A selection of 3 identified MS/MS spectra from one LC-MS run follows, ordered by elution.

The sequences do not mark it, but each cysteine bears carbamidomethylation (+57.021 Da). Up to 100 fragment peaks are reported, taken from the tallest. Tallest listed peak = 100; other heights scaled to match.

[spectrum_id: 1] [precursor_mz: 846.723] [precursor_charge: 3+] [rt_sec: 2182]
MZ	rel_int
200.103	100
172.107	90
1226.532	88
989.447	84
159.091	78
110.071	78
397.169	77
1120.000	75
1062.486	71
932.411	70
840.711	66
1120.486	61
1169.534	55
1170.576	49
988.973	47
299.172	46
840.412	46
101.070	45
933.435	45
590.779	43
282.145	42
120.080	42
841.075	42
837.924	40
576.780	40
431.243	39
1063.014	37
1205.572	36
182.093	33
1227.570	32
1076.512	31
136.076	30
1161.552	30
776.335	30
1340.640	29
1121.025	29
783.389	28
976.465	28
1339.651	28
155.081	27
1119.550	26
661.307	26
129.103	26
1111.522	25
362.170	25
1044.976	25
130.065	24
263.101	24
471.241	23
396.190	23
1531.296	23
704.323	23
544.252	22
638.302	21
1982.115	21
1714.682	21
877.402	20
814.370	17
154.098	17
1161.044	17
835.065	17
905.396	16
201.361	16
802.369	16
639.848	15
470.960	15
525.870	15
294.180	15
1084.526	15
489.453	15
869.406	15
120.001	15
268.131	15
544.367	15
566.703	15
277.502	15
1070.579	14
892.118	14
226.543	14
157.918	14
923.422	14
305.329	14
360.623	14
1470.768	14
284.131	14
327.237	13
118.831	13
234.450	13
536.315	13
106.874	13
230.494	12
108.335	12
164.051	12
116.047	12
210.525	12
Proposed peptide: QAVDFLSNEGHIYSTVDDDHFK via the M+1 peak [fairly high, 90%]
Peak annotations:
101.070,a1
110.071,Imm-H
120.080,Imm-F
129.103,y1-H2O
136.076,Imm-Y
172.107,a2
182.093,b2-H2O
200.103,b2
263.101,int DF
282.145,b3-NH3
294.180,y2
299.172,b3
362.170,int VDF
396.190,b4-H2O
397.169,b4-NH3
431.243,y3
590.779,b11-H2O++
840.711,prec-NH3+++
932.411,y16++
1062.486,y18++
1120.000,y19++
1169.534,y20++
1226.532,y10

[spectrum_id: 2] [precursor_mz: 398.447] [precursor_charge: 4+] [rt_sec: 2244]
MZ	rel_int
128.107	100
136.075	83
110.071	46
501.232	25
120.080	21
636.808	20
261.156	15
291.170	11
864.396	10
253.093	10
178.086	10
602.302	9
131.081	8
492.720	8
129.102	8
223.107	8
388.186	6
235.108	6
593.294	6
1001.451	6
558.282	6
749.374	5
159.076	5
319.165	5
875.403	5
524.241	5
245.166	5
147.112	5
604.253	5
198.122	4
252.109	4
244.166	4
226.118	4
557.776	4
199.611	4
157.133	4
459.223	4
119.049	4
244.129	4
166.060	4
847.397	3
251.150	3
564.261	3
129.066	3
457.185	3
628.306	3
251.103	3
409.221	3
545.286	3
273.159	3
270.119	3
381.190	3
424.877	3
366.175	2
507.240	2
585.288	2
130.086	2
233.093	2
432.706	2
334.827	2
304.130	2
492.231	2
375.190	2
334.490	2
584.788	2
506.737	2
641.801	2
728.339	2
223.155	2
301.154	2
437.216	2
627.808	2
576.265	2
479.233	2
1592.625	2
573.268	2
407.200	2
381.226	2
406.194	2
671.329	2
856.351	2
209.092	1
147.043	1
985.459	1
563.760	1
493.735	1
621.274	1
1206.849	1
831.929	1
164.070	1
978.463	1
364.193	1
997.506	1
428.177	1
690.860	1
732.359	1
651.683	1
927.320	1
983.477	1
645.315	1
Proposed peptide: (+42.01)-LYSAIHDFGFHNK [high, 99%]
Peak annotations:
110.071,Imm-H
120.080,Imm-F
128.107,a1
129.102,y1-H2O
130.086,y1-NH3
131.081,y2++
136.075,Imm-Y
147.112,y1
159.076,int SA
199.611,y3++
223.107,int YS-CO
223.155,int IH-CO
233.093,int YS-H2O
244.129,y2-NH3
251.103,int YS
251.150,int IH
252.109,int HN
253.093,int HD
261.156,y2
291.170,a2
301.154,b2-H2O
319.165,b2
334.490,y8+++
334.827,y8+++ isotope
364.193,b6++
366.175,int IHD
375.190,y6++
381.190,y3-NH3
388.186,b3-H2O
406.194,b3
409.221,int SAIH
424.877,y11+++
432.706,y7++
437.216,int AIHD
457.185,int HDFG
459.223,b4-H2O
479.233,y12+++
492.231,y8-H2O++
492.720,y8-NH3++
501.232,y8++
545.286,y4
557.776,y9++
558.282,y9++ isotope
584.788,y10-NH3++
585.288,y5-NH3
593.294,y10++
602.302,y5
627.808,y11-H2O++
628.306,y11-NH3++
636.808,y11++
732.359,y6-NH3
749.374,y6
864.396,y7
1001.451,y8

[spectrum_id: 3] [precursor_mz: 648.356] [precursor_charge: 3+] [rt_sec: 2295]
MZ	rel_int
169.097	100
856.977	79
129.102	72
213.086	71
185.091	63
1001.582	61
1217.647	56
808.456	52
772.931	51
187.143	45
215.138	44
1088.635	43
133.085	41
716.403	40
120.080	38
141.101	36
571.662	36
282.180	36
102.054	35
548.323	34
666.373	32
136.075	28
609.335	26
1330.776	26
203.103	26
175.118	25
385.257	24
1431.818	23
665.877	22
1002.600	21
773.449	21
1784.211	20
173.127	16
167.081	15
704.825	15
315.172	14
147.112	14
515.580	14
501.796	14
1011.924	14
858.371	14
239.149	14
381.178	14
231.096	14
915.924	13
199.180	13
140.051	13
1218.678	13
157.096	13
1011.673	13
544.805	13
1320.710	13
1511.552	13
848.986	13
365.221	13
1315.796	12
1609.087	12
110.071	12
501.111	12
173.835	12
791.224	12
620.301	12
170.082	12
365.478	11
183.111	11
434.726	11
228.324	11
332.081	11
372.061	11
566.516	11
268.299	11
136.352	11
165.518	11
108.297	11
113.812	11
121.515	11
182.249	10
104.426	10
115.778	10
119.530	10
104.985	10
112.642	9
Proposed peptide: (+42.01)-STPAITLESPDIKYPLR [high, 99%]
Peak annotations:
102.054,a1
136.075,Imm-Y
175.118,y1
203.103,a2
213.086,b2-H2O
231.096,b2
282.180,int PAI
381.178,b4-H2O
385.257,y3
544.805,y9++
548.323,y4
609.335,y10++
665.877,y11++
666.373,y11++ isotope
716.403,y12++
772.931,y13++
808.456,y14++
856.977,y15++
1001.582,y8
1217.647,y10

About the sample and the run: The sample material stems from Homo sapiens. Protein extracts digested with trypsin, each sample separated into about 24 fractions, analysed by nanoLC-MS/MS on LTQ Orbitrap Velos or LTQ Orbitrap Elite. Enzyme used for proteolysis: trypsin. Fragmentation mode: HCD.